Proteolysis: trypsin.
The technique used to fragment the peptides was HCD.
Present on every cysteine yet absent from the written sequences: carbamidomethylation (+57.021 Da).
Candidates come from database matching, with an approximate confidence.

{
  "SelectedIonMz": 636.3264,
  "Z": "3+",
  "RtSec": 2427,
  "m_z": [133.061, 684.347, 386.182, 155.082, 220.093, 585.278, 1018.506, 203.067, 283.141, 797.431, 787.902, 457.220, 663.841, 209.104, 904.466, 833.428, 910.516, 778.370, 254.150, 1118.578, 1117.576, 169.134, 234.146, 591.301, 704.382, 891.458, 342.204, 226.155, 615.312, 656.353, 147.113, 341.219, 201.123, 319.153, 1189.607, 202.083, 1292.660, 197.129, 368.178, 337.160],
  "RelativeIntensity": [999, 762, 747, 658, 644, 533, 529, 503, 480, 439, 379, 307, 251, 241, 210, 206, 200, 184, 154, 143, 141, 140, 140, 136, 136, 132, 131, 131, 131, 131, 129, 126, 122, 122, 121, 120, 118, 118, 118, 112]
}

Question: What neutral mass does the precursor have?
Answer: The m/z less the proton mass (1.00728), all multiplied by 3, is 1905.957 Da.

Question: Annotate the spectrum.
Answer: {"133.061": "y1", "220.093": "y2", "615.312": "y6", "386.182": "b3", "457.220": "b4", "585.278": "b5", "684.347": "b6", "797.431": "b7", "910.516": "b8", "1292.660": "b11", "787.902": "b14++", "202.083": "y2-H2O", "203.067": "y2-NH3", "656.353": "a6", "155.082": "int. PG", "201.123": "int. IS", "209.104": "int. HA", "283.141": "int. PGQ", "337.160": "int. HAQ", "341.219": "int. QVI"}

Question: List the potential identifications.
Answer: TFHAQVIIMNHPGQISN 0.99

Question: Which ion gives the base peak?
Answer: The peak at m/z 133.061 is y1: the last residue (N), charge 1+.